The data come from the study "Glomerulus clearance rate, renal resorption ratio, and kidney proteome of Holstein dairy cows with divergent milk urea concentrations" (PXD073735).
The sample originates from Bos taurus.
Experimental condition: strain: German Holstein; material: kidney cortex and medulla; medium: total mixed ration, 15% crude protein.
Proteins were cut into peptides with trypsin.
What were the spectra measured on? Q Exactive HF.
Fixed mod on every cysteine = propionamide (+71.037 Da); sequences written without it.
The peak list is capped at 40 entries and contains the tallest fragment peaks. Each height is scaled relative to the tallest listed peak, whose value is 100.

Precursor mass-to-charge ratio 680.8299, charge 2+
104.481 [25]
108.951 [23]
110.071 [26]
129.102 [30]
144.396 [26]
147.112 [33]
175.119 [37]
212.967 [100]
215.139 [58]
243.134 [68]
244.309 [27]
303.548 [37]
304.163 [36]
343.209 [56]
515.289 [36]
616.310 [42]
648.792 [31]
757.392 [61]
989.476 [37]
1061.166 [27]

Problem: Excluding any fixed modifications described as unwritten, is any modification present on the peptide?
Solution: No reportable modification.

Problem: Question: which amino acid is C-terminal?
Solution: That is arginine (R).

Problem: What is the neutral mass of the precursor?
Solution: Multiplying (m/z − 1.00728) by 2 gives a neutral mass of 1359.645 Da.

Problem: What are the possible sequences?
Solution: IEETMNQATPAR
Confidence: 0.99
Runners-up: none

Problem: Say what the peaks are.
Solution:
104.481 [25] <?>
108.951 [23] <?>
110.071 [26] <?>
129.102 [30] <?>
144.396 [26] <?>
147.112 [33] <?>
175.119 [37] <y1>
212.967 [100] <?>
215.139 [58] <a2>
243.134 [68] <b2>
244.309 [27] <?>
303.548 [37] <?>
304.163 [36] <?>
343.209 [56] <y3>
515.289 [36] <y5>
616.310 [42] <?>
648.792 [31] <?>
757.392 [61] <y7>
989.476 [37] <y9>
1061.166 [27] <?>

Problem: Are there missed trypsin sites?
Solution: Missed sites: 0.

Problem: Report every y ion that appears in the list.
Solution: y1, y3, y5, y7 and y9.

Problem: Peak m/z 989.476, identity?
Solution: m/z 989.476, ion y9, the last 9 residues (TMNQATPAR), charge 1+.

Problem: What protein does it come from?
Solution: Calcium dependent secretion activator 2 (CADPS2, A0A3Q1N8H5), residues 872 to 883.